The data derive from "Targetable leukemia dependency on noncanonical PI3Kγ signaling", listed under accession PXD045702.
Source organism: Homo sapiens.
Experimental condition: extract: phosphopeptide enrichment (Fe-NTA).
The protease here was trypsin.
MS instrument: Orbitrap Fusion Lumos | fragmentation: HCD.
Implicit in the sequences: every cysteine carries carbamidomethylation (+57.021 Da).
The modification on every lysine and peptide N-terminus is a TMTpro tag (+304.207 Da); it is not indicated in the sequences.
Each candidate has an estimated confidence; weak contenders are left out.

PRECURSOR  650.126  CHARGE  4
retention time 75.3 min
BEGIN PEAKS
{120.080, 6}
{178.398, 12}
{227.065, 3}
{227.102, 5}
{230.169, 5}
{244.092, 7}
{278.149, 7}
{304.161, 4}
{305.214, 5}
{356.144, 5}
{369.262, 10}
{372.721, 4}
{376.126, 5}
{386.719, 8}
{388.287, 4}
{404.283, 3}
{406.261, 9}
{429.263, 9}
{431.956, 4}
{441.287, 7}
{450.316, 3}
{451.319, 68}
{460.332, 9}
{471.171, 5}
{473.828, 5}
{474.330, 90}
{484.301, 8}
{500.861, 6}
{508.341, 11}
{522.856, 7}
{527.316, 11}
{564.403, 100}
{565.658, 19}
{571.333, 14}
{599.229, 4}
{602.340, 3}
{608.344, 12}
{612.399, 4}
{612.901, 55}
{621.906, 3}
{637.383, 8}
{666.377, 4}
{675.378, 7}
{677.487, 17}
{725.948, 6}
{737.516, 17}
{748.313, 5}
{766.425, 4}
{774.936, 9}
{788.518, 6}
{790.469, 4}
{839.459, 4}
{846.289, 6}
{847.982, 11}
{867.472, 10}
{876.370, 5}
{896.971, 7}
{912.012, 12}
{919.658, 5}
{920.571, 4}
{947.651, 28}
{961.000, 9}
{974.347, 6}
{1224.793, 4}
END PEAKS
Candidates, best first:
- KPLPPT[+79.9663]PEEDQILK | very high, 99%
Modified residues: phosphorylation on T6
Explained intensity: 68%
Backbone bonds with an ion: 9 of 13
From protein: Tyrosine-protein kinase BTK (BTK, Q06187)
Residues: 186-199
Observed mass: 2596.475 Da
Peaks accounted for: [(451.319, "y1 +K"), (564.403, "y2 +L"), (677.487, "y3 +I"), (920.571, "y5 +DQ"), (737.516, "b1 +K"), (369.262, "b1++"), (947.651, "b3 +PL"), (474.330, "b3++"), (522.856, "b4++ +P"), (774.936, "b8++"), (839.459, "b9++ +E"), (896.971, "b10++ +D"), (961.000, "b11++ +Q"), (788.518, "y4-NH3"), (1224.793, "b6-H3PO4"), (612.901, "b6-H3PO4++"), (725.948, "b8-H3PO4++"), (766.425, "b8-NH3++"), (790.469, "b9-H3PO4++"), (847.982, "b10-H3PO4++"), (912.012, "b11-H3PO4++"), (919.658, "a3"), (227.102, "PE internal"), (244.092, "DQ internal"), (356.144, "PEE internal"), (376.126, "PPT[+79.9663] internal"), (471.171, "PEED internal"), (599.229, "PEEDQ internal"), (305.214, "whole tag")]